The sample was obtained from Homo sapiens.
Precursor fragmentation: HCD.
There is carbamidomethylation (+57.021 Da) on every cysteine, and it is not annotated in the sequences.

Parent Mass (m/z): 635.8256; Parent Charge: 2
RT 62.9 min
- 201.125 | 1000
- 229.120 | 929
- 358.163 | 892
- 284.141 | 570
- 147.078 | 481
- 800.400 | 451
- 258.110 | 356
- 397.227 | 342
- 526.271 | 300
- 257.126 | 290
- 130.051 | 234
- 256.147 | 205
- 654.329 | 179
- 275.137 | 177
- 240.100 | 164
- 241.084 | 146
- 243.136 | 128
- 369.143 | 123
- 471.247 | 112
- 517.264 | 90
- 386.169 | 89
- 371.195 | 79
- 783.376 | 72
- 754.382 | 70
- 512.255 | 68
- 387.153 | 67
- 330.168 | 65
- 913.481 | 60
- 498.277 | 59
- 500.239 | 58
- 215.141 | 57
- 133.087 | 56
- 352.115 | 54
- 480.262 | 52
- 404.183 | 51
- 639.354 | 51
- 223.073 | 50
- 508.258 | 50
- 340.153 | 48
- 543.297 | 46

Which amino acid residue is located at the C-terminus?
Glutamine, symbol Q.

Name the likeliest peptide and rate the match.
DLELPWLEQQ
Conf.: 0.99
Runners-up: none

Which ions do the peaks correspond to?
201.125,a2
229.120,b2
358.163,b3
284.141,int. PW
147.078,y1
800.400,y6
258.110,y2-NH3
397.227,int. LPW
526.271,int. ELPW
257.126,y2-H2O
130.051,y1-NH3
256.147,int. PW-CO
654.329,int. PWLEQ
275.137,y2
243.136,int. LE
471.247,b4
517.264,y4
386.169,y3-H2O
371.195,int. LEQ
783.376,y6-NH3
754.382,b6
387.153,y3-NH3
330.168,a3
913.481,y7
500.239,y4-NH3
215.141,int. LE-CO
404.183,y3
340.153,b3-H2O

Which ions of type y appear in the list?
y1, y2, y3, y4, y6 and y7.

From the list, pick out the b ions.
b2, b3, b4 and b6.